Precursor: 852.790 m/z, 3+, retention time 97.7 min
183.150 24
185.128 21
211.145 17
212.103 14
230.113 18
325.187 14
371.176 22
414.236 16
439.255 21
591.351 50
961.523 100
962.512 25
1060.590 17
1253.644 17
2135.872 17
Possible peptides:
1. LASAALADAAERGDAIVPLC[Carbamidomethyl]PYIAK, probability 60%
Ions assigned:
183.15 → int PL-CO
185.13 → b2
211.15 → int PL
212.10 → int ASA-H2O
230.11 → int ASA
325.19 → b4-H2O
371.18 → int PLC[Carbamidomethyl]
414.24 → b5
591.35 → y5
961.52 → y8
1060.59 → y9

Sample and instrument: The biological source of the sample is Microbacterium sp. Sample conditions: strain: Viu2A. Peptides were generated by digestion with trypsin. Instrument of acquisition: Q Exactive HF.